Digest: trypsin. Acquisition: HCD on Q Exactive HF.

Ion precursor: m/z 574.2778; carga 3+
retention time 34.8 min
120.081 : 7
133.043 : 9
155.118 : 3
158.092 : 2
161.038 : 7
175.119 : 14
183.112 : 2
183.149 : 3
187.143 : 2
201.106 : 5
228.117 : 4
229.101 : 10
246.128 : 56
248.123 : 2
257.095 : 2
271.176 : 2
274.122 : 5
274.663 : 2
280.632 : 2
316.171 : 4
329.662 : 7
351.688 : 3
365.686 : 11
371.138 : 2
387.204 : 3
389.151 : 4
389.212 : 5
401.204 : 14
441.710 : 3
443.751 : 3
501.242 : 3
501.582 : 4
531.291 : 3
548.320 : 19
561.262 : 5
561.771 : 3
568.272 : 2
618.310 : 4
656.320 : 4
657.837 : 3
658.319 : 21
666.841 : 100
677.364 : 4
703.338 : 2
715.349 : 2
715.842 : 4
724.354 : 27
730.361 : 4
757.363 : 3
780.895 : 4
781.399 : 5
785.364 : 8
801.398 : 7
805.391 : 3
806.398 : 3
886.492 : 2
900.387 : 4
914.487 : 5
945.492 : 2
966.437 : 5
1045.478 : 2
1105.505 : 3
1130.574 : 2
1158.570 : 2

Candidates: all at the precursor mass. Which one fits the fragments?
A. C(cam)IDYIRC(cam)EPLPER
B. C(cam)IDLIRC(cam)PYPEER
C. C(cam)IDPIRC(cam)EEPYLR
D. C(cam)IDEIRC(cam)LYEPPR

C (C(cam)IDPIRC(cam)EEPYLR). b and y ions that find a matching peak: 6 for A, 6 for B, 13 for C and 6 for D.

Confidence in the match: high, 99%
Annotation: a1 = 133.043 | y1-NH3 = 158.092 | y1 = 175.119 | a2 = 246.128 | y2-NH3 = 271.176 | b2 = 274.122 | y4^2+ = 274.663 | b3-H2O = 371.138 | b3 = 389.151 | y4-NH3 = 531.291 | y4 = 548.320 | y8^2+ = 561.771 | precursor-H2O^3+ = 568.272 | y9^2+ = 618.310 | internal-PIRC(cam)E = 656.320 | y10-H2O^2+ = 657.837 | y10-NH3^2+ = 658.319 | y10^2+ = 666.841 | y5 = 677.364 | y11-H2O^2+ = 715.349 | y11-NH3^2+ = 715.842 | y11^2+ = 724.354 | y12^2+ = 780.895 | y12^2+ M+1 = 781.399 | internal-PIRC(cam)EE = 785.364 | y6 = 806.398 | y7 = 966.437 | y8-NH3 = 1105.505